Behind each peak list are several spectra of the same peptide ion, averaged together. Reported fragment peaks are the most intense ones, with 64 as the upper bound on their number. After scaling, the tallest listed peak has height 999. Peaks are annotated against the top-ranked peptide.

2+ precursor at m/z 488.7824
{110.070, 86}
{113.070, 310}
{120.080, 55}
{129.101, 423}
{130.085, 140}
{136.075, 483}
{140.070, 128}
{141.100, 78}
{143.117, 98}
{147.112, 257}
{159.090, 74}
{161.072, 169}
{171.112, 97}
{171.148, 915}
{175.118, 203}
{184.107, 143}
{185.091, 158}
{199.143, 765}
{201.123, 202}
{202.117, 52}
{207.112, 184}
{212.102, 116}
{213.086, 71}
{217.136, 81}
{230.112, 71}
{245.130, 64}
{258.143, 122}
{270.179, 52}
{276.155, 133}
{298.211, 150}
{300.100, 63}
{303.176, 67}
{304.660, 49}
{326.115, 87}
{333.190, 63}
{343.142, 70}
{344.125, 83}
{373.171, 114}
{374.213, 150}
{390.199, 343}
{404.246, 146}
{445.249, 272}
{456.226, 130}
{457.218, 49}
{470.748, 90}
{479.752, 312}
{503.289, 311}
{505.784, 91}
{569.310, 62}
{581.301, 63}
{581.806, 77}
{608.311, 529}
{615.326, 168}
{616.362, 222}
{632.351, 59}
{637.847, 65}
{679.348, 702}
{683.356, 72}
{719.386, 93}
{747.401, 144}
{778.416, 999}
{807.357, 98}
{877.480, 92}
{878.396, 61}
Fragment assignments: y1+ (175.12) | y3+ (303.18) | y4+ (374.21) | y5+ (445.25) | y6+ (608.31) | y6++ (304.66) | y7+ (679.35) | y8+ (778.42) | y9+ (877.48) | b2+ (199.14) | b3+ (298.21) | a2+ (171.15) | internal VA-CO (143.12) | internal VA (171.11) | internal VVA (270.18) | immonium Y (136.08)
What it could be: {"VVVAYAAGAR": "99%"}
Modified residues: none; Chemical formula: C44H73N13O12; Matched intensity: 47%; Backbone bonds with an ion: 8 of 9; Protein match: Large ribosomal subunit protein uL4 (rplD, P60723); Location: 31-40; Species: Escherichia coli

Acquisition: The analysed material came from Escherichia coli. The method of fragmentation was HCD.